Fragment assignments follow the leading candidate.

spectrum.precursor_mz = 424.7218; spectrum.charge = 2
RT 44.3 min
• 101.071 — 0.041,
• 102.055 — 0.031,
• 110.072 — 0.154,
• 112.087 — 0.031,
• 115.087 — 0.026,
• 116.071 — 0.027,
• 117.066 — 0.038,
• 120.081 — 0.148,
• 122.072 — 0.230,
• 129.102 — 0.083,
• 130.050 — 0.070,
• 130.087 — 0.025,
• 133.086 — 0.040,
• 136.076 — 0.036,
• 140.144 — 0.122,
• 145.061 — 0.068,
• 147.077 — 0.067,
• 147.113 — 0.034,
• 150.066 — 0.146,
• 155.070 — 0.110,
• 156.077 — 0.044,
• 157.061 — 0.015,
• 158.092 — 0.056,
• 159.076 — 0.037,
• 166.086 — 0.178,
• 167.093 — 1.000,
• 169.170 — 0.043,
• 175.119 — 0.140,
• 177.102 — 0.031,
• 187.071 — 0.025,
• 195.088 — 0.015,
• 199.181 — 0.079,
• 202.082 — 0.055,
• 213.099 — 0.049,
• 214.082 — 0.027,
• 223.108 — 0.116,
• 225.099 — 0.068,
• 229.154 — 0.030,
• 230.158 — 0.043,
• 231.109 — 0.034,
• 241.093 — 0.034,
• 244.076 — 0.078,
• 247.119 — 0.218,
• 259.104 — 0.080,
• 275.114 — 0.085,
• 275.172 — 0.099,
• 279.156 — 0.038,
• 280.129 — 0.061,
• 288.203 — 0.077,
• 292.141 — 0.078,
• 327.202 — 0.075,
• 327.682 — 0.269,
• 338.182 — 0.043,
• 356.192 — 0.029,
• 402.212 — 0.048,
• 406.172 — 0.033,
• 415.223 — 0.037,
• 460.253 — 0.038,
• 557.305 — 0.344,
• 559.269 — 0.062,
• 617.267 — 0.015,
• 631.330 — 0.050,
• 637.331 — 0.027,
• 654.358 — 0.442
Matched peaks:
mz,ion
110.072,imm. H
112.087,imm. R-NH3
158.092,y(1)-NH3
167.093,a(1)
175.119,y(1)
195.088,b(1)
279.156,y(5)^2
292.141,b(2)
327.682,y(6)^2
356.192,y(3)-NH3
460.253,y(4)
557.305,y(5)
637.331,y(6)-NH3
654.358,y(6)
Best candidate: [+57.0215]-HPPSPTR, probability 0.55; or H[+57.0215]PPSPTR, probability 0.35
These differ only in where the modification sits.

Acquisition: Taxon: Homo sapiens. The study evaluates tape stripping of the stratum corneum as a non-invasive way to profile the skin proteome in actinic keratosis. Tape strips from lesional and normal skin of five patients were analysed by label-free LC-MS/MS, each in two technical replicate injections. Sample conditions: material: skin stratum corneum (tape strip); clinical group: normal skin. Cleaved with trypsin. Acquired on Q Exactive with HCD.